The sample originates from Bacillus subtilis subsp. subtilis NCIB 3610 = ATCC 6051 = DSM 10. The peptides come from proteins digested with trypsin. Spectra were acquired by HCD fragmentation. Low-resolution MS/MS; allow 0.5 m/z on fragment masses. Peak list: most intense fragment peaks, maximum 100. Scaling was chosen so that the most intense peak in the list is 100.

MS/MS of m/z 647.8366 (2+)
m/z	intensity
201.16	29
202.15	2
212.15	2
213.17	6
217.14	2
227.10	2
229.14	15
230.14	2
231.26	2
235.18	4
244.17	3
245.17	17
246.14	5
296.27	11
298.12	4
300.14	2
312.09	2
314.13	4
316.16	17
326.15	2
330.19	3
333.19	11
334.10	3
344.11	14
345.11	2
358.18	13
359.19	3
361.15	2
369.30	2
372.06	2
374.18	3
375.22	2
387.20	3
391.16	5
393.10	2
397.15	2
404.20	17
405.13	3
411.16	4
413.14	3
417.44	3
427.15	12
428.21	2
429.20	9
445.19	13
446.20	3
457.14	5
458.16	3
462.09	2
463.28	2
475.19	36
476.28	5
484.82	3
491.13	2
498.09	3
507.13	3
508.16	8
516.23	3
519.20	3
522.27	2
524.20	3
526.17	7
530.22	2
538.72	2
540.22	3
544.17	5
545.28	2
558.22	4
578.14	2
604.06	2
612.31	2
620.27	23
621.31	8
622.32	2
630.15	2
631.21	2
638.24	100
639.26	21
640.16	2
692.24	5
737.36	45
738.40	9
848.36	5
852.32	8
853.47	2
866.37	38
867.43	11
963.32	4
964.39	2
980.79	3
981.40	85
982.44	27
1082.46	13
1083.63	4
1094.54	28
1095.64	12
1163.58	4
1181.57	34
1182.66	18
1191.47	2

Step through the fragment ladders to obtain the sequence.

In neutral form, the 2+ precursor at m/z 647.8366 has a mass of 1293.659 Da.

Stepping through the y ions from the C-terminus, beginning from water plus a proton (19.018):
y2 246.14: +227.12 = a gap consistent with A + R, or K/Q + V, or L/I + N
y3 333.19: +87.05 = S
y4 404.20: +71.01 = A
y5 475.19: +70.99 = A
y6 638.24: +163.05 = Y
y7 737.36: +99.12 = V
y8 866.37: +129.01 = E
y9 981.40: +115.03 = D
y10 1094.54: +113.14 = L/I
y11 1181.57: +87.03 = S
Subtract the last y ion from the whole peptide (MH+): 113.10 = L/I

b ions: N-terminus first, starting mass one proton (1.007):
b2 201.16: +200.15 = a gap consistent with A + E, or L/I + S, or T + V
b3 314.13: +112.97 = L/I
b4 429.20: +115.07 = D
b5 558.22: +129.02 = E

Together the steps give LSLDEVYAAS[227.12], with each open stretch written as its mass. Any L could be I.

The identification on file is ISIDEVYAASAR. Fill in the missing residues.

227.12: AR, 227.138 by calculation
Its calculated mass is 1293.656 Da, and the precursor gives 1293.659.

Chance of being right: 0.99
What each peak is:
246.14  y2
333.19  y3
404.20  y4
475.19  y5
638.24  y6
737.36  y7
866.37  y8
981.40  y9
1094.54  y10
1181.57  y11
201.16  b2
314.13  b3
429.20  b4
558.22  b5
229.14  y2-NH3
316.16  y3-NH3
387.20  y4-NH3
620.27  y6-H2O
848.36  y8-H2O
1163.58  y11-H2O
296.27  b3-H2O
411.16  b4-H2O
540.22  b5-H2O
530.22  a5
405.13  y4 isotope
476.28  y5 isotope
639.26  y6 isotope
738.40  y7 isotope
867.43  y8 isotope
982.44  y9 isotope
1095.64  y10 isotope
1182.66  y11 isotope